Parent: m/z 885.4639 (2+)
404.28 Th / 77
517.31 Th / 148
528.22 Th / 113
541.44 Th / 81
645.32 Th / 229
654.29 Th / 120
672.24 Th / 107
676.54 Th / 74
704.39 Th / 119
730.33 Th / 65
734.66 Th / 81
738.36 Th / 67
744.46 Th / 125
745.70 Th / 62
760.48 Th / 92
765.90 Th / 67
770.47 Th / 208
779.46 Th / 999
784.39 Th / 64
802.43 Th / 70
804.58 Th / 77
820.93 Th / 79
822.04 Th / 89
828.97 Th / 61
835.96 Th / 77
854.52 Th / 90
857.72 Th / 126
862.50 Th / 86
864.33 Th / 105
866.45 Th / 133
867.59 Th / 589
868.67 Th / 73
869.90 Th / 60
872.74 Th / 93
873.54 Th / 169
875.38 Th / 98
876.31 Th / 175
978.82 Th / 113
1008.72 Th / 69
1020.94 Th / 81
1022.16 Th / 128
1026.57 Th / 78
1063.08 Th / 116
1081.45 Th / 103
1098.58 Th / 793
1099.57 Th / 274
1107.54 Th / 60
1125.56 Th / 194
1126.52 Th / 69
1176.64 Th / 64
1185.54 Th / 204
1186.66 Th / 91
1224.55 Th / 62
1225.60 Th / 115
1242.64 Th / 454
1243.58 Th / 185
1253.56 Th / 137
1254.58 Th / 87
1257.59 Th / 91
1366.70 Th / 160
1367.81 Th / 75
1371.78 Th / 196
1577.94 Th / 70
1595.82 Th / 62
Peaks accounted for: 404.28 y3, 517.31 y4, 528.22 b4, 645.32 y5, 654.29 b6-H2O, 672.24 b6, 744.46 y6, 770.47 y13-H2O 2+, 779.46 y13 2+, 828.97 y14 2+, 854.52 y7-H2O, 876.31 precursor-H2O 2+, 1026.57 b9, 1098.58 y9, 1099.57 y9 iso1, 1107.54 b10-H2O, 1125.56 b10, 1126.52 b10 iso1, 1185.54 y10, 1186.66 y10 iso1, 1224.55 y11-H2O, 1225.60 y11-NH3 or a11, 1242.64 y11, 1243.58 y11 iso1, 1253.56 b11, 1254.58 b11 iso1, 1366.70 b12, 1367.81 b12 iso1, 1371.78 y12, 1577.94 b14-H2O, 1595.82 b14
Best match: IVWEGSPEQVQLTQR
Probability correct: 0.99
Modifications: none
Elemental formula: C78H124N22O25
Monoisotopic mass: 1768.9108 Da
Precursor error: +1.4 ppm
Share of listed intensity explained: 63%
Cleavages seen: 11 of 14
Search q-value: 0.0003
Source protein: Acyl-coenzyme A oxidase (KP509_02G041400, A0A8T2VC69)

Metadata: Derived from Ceratopteris richardii. Proteins were proteolysed with trypsin. The instrument in this experiment was Orbitrap Fusion. The fragment scans are low resolution (about ±0.5 m/z).